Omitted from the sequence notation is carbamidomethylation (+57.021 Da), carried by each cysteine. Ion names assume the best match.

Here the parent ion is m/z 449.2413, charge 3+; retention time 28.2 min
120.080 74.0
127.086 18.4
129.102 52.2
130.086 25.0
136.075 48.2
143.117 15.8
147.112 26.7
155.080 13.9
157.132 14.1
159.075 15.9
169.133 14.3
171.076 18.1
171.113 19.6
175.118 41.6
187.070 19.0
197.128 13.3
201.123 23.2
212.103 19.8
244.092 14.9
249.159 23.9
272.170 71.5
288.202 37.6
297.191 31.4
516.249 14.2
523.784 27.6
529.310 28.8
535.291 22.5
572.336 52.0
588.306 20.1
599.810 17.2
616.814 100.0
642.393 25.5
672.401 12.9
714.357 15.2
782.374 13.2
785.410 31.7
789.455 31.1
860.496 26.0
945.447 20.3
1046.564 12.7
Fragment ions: y1+ (175.12), y2+ (272.17), y4+ (529.31), y5+ (642.39), y6+ (789.46), y7+ (860.50), y9+ (1046.56), y9++ (523.78), y10++ (588.31), y11++ (616.81), b2+ (171.11), a2+ (143.12), int GE-CO (159.08), int GE (187.07), int GEG (244.09), imm. F (120.08)
Possible peptides:
- IGEGEAFIKEPR (confidence 99%)
Modifications: none; Formula: C60H96N16O19; Calculated mass: 1344.7038 Da; Precursor mass error: -1.3 ppm; Explained intensity: 48%; Bonds covered: 9 of 11; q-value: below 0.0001; Protein match: Putative RNA-binding protein R05D3.8 (R05D3.8, P34541); Position in protein: 93-104; Observed mass: 1344.702 Da

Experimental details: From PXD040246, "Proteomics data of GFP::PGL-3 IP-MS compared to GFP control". The sample was sourced from Caenorhabditis elegans. Conditions of this sample: material: embryos; treatment: heat stress (26 °C); extract: GFP-Trap immunoprecipitation. The peptides result from digestion with trypsin. The instrument in this experiment was Orbitrap Exploris 480; ions were fragmented by HCD.